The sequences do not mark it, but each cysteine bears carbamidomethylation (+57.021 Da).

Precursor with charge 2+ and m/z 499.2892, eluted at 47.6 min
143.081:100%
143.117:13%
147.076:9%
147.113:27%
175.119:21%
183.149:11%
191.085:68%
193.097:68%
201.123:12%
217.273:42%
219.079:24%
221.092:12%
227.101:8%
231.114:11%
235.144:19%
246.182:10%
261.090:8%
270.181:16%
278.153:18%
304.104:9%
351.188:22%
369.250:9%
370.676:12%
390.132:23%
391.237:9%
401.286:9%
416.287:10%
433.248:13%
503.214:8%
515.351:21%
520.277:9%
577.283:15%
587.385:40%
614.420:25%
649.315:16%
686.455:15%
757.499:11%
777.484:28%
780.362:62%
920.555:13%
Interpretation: GYYVVAVVK (99%)
Modifications: none
Chemical formula: C49H76N10O12
Precursor mass error: -0.6 ppm
Bonds covered: 6 of 8
Measured neutral mass: 996.564 Da
Fragment annotation:
143.081:100% (unknown)
143.117:13% (unknown)
147.076:9% (unknown)
147.113:27% (y1)
175.119:21% (unknown)
183.149:11% (unknown)
191.085:68% (unknown)
193.097:68% (a2)
201.123:12% (unknown)
217.273:42% (unknown)
219.079:24% (unknown)
221.092:12% (b2)
227.101:8% (unknown)
231.114:11% (unknown)
235.144:19% (unknown)
246.182:10% (y2)
261.090:8% (unknown)
270.181:16% (internal VVA)
278.153:18% (unknown)
304.104:9% (unknown)
351.188:22% (unknown)
369.250:9% (internal VVAV)
370.676:12% (unknown)
390.132:23% (unknown)
391.237:9% (unknown)
401.286:9% (unknown)
416.287:10% (y4)
433.248:13% (unknown)
503.214:8% (unknown)
515.351:21% (y5)
520.277:9% (unknown)
577.283:15% (unknown)
587.385:40% (unknown)
614.420:25% (y6)
649.315:16% (unknown)
686.455:15% (unknown)
757.499:11% (unknown)
777.484:28% (y7)
780.362:62% (unknown)
920.555:13% (unknown)

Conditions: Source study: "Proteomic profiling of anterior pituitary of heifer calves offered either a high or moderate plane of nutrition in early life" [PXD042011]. The analysed material came from Bos taurus. Experimental condition: material: anterior pituitary; time: 21 weeks of age. Proteolytic enzyme: trypsin. Peptides were fragmented with HCD and the spectra were recorded on Q Exactive HF.